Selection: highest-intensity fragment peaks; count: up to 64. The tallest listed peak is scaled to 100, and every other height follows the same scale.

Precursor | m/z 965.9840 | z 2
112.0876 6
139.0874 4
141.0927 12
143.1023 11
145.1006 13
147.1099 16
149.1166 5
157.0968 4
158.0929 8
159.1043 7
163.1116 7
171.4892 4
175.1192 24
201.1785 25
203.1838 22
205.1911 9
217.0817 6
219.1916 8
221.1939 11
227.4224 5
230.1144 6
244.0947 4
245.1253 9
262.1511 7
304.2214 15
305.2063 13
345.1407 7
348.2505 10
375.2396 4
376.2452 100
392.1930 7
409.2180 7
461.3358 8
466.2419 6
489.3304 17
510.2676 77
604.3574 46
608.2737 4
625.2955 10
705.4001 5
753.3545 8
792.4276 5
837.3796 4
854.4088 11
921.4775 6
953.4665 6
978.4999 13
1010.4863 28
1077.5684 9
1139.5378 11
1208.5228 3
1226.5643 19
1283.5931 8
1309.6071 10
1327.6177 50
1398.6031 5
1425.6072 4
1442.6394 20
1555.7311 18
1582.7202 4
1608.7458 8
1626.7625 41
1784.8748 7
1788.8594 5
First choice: (itraq8)-ALDTSEGVTQDTFSR [secure, 99%]
PTMs: an iTRAQ 8-plex tag on the N-terminus
Elemental formula: C74[13C]7H131N22[15N]O31
Theoretical neutral mass: 1929.9587 Da
Explained intensity: 68%
Specificity: one end was not made by the enzyme
Annotated peaks: immonium R-NH3 112.0876, GV internal 157.0968, y(1)-NH3 158.0929, y(1) 175.1192, DT internal 217.0817, TQ internal 230.1144, QD internal 244.0947, y(2)-NH3 245.1253, y(2) 262.1511, TQD internal 345.1407, a(1) 348.2505, b(1) 376.2452, y(3)-NH3 392.1930, y(3) 409.2180, a(2) 461.3358, b(2) 489.3304, y(4) 510.2676, b(3) 604.3574, y(5)-NH3 608.2737, y(5) 625.2955, b(4) 705.4001, y(6) 753.3545, b(5) 792.4276, y(7)-NH3 837.3796, y(7) 854.4088, b(6) 921.4775, y(8) 953.4665, b(7) 978.4999, y(9) 1010.4863, b(8) 1077.5684, y(10) 1139.5378, y(11) 1226.5643, y(12)-H2O 1309.6071, y(12) 1327.6177, y(13)-NH3 1425.6072, y(13) 1442.6394, y(14) 1555.7311

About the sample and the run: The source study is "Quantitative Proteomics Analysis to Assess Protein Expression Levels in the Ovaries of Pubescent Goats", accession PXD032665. This one is from Capra hircus. Experimental condition: strain: Anhui white goat; material: ovary; itraq mix: prepubertal and pubertal ovaries. Peptides were generated by digestion with trypsin. Acquisition instrument: Q Exactive HF.